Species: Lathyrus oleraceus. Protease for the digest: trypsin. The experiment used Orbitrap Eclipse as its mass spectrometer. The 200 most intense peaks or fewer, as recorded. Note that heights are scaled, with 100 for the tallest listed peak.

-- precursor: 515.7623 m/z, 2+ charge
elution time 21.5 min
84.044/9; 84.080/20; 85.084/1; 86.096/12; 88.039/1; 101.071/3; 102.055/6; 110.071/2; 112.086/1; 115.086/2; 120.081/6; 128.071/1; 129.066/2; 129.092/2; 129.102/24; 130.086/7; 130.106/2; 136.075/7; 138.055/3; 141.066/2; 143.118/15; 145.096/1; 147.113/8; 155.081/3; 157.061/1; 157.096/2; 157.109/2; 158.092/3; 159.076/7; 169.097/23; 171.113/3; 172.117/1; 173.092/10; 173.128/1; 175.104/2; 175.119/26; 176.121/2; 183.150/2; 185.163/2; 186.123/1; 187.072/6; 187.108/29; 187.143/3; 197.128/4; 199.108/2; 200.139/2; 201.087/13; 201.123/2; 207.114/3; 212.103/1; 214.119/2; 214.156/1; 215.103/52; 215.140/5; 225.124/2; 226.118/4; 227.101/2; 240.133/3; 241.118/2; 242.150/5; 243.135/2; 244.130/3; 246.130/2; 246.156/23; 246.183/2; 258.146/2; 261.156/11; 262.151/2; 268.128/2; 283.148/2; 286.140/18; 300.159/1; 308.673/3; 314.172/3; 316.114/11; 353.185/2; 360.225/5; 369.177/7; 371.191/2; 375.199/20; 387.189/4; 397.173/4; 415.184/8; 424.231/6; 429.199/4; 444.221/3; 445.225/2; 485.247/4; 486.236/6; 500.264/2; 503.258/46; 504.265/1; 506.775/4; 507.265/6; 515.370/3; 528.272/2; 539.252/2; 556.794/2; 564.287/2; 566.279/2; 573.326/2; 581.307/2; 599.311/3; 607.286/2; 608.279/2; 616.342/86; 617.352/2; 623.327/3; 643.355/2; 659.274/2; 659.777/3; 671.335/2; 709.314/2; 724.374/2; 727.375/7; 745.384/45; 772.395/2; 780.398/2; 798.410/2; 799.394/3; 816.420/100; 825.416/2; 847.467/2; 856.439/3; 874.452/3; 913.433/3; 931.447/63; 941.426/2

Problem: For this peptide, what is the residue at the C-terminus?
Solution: Residue: arginine (R).

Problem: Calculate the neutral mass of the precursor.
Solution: The m/z less the proton mass (1.00728), all multiplied by 2, is 1029.510 Da.

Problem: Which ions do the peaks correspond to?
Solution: 175.12 y1 +R | 246.16 y2 +A | 375.20 y3 +E | 503.26 y4 +Q | 616.34 y5 +L | 308.67 y5++ | 745.38 y6 +E | 816.42 y7 +A | 931.45 y8 +D | 215.10 b2 +VD | 286.14 b3 +A | 415.18 b4 +E | 528.27 b5 +L | 157.11 y1-H2O | 158.09 y1-NH3 | 485.25 y4-H2O | 486.24 y4-NH3 | 599.31 y5-NH3 | 300.16 y5-NH3++ | 727.38 y6-H2O | 798.41 y7-H2O | 799.39 y7-NH3 | 913.43 y8-H2O | 268.13 b3-H2O | 397.17 b4-H2O | 187.11 a2 | 258.15 a3 | 387.19 a4 | 159.08 int. DA-CO | 173.09 int. AE-CO | 187.07 int. DA | 201.09 int. AE | 214.16 int. LQ-CO | 215.14 int. EL-CO | 225.12 int. EL-H2O | 242.15 int. LQ | 243.14 int. EL | 314.17 int. AEL | 316.11 int. DAE | 353.19 int. ELQ-H2O | 371.19 int. ELQ | 429.20 int. DAEL | 84.04 Imm-E-H2O | 86.10 Imm-L/I | 88.04 Imm-D | 101.07 Imm-Q | 102.06 Imm-E | 112.09 Imm-R-NH3 | 176.12 y1 isotope | 504.27 y4 isotope

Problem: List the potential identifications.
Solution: VDAELQEAR
Posterior probability: 0.99

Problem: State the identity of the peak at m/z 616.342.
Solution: The m/z 616.342 peak is y5, meaning the last 5 residues (LQEAR), charge 1+.

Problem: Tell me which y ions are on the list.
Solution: y1, y2, y3, y4, y5, y6, y7 and y8.

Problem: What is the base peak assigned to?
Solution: The ion observed at m/z 816.420 is y7. It represents the last 7 residues (AELQEAR), charge 1+.

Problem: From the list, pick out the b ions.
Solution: b2, b3, b4 and b5.